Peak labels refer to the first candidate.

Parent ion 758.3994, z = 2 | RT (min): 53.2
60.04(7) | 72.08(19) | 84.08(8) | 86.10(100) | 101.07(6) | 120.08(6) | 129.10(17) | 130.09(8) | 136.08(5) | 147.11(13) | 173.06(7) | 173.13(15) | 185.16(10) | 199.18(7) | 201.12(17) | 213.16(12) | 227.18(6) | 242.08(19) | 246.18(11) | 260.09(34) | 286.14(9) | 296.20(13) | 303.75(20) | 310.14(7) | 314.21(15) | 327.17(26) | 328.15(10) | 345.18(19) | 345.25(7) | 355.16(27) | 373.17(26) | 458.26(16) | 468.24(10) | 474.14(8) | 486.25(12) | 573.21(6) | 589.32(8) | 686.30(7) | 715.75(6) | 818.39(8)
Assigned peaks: y1 +K (147.11), y2 +V (246.18), y3 +V (345.25), y5 +ED (589.32), y7 +ND (818.39), b2 +GD (173.06), b3 +S (260.09), b4 +L (373.17), b5 +L (486.25), y1-18 (129.10), y1-17 (130.09), b3-18 (242.08), b4-18 (355.16), b5-18 (468.24), a4 (345.18), a5 (458.26), internal SL-28 (173.13), internal LV-28 (185.16), internal LL-28 (199.18), internal SL (201.12), internal LV (213.16), internal LL (227.18), internal SLL-18 (296.20), internal SLL (314.21), internal NDED (474.14), immonium S (60.04), immonium V (72.08), immonium K-17 (84.08), immonium L/I (86.10)
Leading candidate: GDSLLVINDEDVVK [0.99]
Modified residues: none
Formula: C65H110N16O25
Theoretical neutral mass: 1514.7828 Da
Precursor mass error: +1.0 ppm
Explained intensity: 81%
Bonds covered: 9 of 13
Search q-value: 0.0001
Residues the ladder does not order: G1-D2, V6-I7, N8-D9, E10-D11

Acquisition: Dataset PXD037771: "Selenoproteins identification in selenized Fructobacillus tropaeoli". Source organism: Fructobacillus tropaeoli. Recorded for this sample: strain: CRL 2034; material: cell-free extract; medium: MRSf; time: 24 h growth; extract: size-exclusion chromatography selenium peak fraction, trypsin digest. The digestion used trypsin. Spectra were acquired by HCD fragmentation; the instrument was Q Exactive HF.